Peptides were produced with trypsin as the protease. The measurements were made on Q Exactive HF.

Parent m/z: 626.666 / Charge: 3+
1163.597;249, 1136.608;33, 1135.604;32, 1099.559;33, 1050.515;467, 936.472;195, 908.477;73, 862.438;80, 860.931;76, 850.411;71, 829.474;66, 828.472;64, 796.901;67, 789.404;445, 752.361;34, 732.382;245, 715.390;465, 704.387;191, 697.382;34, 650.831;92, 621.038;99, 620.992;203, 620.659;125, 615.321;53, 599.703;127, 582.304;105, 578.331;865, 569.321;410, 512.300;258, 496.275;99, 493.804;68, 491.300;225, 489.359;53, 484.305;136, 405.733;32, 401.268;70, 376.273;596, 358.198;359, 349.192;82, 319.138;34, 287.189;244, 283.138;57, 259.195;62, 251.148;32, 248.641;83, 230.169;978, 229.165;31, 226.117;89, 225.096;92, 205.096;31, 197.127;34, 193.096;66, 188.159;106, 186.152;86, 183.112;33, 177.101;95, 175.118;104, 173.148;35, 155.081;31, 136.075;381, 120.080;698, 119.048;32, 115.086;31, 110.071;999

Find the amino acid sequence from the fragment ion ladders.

Precursor record: m/z 626.666 | charge 3+ | neutral mass 1876.976 Da.

y ladder (C-terminus first), start = water + proton (19.018):
y1 376.273: +357.255 = K(+229.16)
y2 491.300: +115.027 = D
y3 578.331: +87.031 = S
y4 715.390: +137.059 = H
y5 828.472: +113.082 = L/I
What remains between the final y ion and the whole peptide (MH+)? 1049.51 = a gap (residues unknown)

Reading from the N-terminal end, the b series starts at a proton (1.007):
b1 287.189: +286.182 = G with the terminal +229.16
b3 512.300: +225.111 = a gap consistent with P + Q
b4 569.321: +57.021 = G
b5 732.382: +163.061 = Y
b6 789.404: +57.022 = G
b7 936.472: +147.068 = F
b8 1050.515: +114.043 = N
b9 1163.597: +113.082 = L/I

From these steps alone: (+229.16)-G[225.111]GYGFNLHSDK(+229.16). I and L are not distinguished.

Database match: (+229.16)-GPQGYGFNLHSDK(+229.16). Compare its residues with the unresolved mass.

Gap 225.111 -> PQ (225.111)
Calculated mass 1876.984 Da; observed 1876.976 Da.

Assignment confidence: confident
Assigned peaks:
376.27 → y1
491.30 → y2
578.33 → y3
715.39 → y4
358.20 → y4(2+)
828.47 → y5
287.19 → b1
512.30 → b3
569.32 → b4
732.38 → b5
789.40 → b6
936.47 → b7
1050.52 → b8
1163.60 → b9
650.83 → b10(2+)
697.38 → y4-H2O
349.19 → y4-H2O(2+)
405.73 → y5-H2O(2+)
259.20 → a1
484.31 → a3
704.39 → a5
908.48 → a7
1135.60 → a9
620.66 → parent-H2O(3+)
620.99 → parent-NH3(3+)
177.10 → internal GF-CO
205.10 → internal GF
225.10 → internal HS
226.12 → internal PQ
251.15 → internal LH
283.14 → internal PQG
319.14 → internal GFN
110.07 → imm(H)
120.08 → imm(F)
136.08 → imm(Y)
230.17 → tag ion
829.47 → y5 M+1
1136.61 → a9 M+1